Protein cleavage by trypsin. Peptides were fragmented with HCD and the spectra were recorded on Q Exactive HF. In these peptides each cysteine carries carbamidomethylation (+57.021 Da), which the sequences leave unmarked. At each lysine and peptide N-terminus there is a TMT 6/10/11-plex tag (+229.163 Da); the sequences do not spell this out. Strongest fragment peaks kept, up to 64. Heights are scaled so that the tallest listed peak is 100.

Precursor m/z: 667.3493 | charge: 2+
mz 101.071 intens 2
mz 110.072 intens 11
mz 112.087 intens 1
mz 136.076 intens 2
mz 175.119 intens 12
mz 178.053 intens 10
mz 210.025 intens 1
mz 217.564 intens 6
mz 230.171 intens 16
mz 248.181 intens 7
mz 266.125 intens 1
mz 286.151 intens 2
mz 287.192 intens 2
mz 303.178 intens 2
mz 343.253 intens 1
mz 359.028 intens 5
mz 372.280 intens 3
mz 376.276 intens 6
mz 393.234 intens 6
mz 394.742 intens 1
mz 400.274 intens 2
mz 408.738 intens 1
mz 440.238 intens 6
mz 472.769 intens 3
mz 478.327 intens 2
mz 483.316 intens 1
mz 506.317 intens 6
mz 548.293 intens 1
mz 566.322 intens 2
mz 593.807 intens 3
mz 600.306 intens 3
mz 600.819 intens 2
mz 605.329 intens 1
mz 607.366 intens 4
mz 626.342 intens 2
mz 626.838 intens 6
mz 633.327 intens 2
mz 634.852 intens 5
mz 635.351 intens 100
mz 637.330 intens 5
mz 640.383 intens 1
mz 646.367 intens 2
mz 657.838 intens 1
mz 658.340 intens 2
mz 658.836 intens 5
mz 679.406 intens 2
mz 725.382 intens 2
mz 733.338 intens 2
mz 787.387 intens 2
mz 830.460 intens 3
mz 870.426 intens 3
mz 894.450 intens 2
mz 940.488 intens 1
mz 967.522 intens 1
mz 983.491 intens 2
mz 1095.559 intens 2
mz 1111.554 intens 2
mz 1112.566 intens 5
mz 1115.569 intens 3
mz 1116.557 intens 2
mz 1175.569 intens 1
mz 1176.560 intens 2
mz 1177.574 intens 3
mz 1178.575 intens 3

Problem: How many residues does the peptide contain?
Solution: 9 amino acid residues.

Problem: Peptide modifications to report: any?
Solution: Yes, it carries oxidation on M3.

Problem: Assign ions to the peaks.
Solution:
ion	m/z
y1	175.119
y2	303.178
y3	440.238
y6	787.387
b1	287.192
b2	400.274
b6	894.450
y2-NH3	286.151
y7-CH4SO	870.426
b3-CH4SO	483.316
b6-CH4SO	830.460
b7-CH4SO	967.522
a2	372.280
precursor-CH4SO^2+	635.351
precursor-H2O^2+	658.340
precursor-NH3^2+	658.836
immonium Q	101.071
immonium H	110.072
immonium R-NH3	112.087
whole tag	230.171

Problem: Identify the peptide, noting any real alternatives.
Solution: GLM[Oxidation]AFEHQR [confident, 99%]

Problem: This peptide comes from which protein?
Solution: Glucosidase II alpha subunit (Ganab, D3ZAN3), residues 174 to 182.

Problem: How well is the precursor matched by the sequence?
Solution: Calc. m/z 667.3478, error +2.2 ppm.

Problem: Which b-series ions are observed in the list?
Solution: b1, b2 and b6.